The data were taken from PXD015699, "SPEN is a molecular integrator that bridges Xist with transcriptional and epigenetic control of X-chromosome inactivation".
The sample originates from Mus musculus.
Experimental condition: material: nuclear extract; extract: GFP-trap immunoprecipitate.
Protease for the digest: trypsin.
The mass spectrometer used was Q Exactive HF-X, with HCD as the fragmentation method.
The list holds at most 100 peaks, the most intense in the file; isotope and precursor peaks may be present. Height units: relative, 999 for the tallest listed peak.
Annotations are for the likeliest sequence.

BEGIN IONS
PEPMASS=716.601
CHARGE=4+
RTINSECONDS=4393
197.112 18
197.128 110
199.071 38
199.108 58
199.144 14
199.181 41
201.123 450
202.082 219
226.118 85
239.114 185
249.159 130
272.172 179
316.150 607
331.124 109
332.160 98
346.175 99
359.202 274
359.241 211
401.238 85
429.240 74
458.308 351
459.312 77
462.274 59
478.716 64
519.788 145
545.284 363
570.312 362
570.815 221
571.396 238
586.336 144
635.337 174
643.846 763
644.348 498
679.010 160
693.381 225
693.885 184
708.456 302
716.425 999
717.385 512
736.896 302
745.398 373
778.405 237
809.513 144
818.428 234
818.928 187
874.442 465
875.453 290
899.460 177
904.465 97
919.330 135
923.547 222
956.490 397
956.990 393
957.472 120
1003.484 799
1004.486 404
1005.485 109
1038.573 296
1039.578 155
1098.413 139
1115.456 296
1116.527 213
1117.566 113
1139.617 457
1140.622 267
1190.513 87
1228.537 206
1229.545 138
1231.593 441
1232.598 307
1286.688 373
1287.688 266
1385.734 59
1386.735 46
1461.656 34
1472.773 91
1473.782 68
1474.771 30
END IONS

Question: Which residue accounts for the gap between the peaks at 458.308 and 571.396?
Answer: Delta = 113.088; match: leucine or isoleucine (L/I) (residue mass 113.084).

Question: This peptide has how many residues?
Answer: 25 amino acid residues.

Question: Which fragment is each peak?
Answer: y3 = 359.241; y4 = 458.308; y5 = 571.396; y6 = 708.456; y8 = 923.547; y8^2 = 462.274; y9 = 1038.573; y9^2 = 519.788; y10 = 1139.617; y10^2 = 570.312; y11 = 1286.688; y11^2 = 643.846; y12^2 = 693.381; y13 = 1472.773; y13^2 = 736.896; y14^2 = 818.428; b2 = 202.082; b3 = 331.124; b8 = 919.330; b10 = 1115.456; b11 = 1228.537; y11-17^2 = 635.337; internal-PV = 197.128; internal-TH = 239.114; y4 13C = 459.312; y10^2 13C = 570.815; y11^2 13C = 644.348; y12^2 13C = 693.885; y14^2 13C = 818.928; y9 13C = 1039.578; y10 13C = 1140.622; b11 13C = 1229.545; y11 13C = 1287.688; y13 13C = 1473.782

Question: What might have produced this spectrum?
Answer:
#1 NSEGQYHCPVLYSVFTDNTHIVAIR - confident, 99%